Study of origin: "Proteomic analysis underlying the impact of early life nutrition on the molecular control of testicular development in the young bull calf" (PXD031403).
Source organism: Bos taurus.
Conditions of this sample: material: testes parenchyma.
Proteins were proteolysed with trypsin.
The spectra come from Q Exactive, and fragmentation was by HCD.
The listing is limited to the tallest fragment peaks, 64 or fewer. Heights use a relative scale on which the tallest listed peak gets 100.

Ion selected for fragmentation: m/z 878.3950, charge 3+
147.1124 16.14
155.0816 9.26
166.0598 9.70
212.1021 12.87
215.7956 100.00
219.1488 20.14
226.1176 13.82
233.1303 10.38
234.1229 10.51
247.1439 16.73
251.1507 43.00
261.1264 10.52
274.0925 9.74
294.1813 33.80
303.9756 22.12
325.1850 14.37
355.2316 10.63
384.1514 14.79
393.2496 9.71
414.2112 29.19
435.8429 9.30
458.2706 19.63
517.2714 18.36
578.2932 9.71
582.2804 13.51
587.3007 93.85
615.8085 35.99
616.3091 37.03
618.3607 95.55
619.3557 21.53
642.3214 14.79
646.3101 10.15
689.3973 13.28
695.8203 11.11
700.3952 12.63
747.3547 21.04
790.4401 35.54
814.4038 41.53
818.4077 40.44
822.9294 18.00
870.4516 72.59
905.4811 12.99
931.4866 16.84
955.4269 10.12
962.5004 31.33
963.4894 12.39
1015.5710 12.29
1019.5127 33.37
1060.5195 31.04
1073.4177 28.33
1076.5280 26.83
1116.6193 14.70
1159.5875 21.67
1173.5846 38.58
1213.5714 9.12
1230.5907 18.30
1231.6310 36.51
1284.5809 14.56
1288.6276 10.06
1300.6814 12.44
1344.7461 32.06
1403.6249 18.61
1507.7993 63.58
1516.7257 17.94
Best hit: VFEAM[+15.9949]NSYDLGC[+57.0215]GPGGGDTAPQVFK, 0.99
Chemical formula: C114H169N29O39S2
Share of listed intensity explained: 42%
Backbone bonds with an ion: 15 of 24
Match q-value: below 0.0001
Observed mass: 2632.163 Da
Residues the ladder does not order: V1-F2, E3-D9, L10-G11, P21-Q22
Fragment ions: y1 at 147.1124; y2 at 294.1813; y3 at 393.2496; y5 at 618.3607; y6 at 689.3973; y7 at 790.4401; y8 at 905.4811; y9 at 962.5004; y10 at 1019.5127; y11 at 1076.5280; y12 at 1173.5846; y12^2 at 587.3007; y13 at 1230.5907; y13^2 at 615.8085; y14^2 at 695.8203; b2 at 247.1439; b9 at 1073.4177; y12-H2O^2 at 578.2932; y13-NH3 at 1213.5714; a2 at 219.1488; internal GPG at 212.1021; internal PQV at 325.1850; internal PGGGD at 384.1514; y13^2+i at 616.3091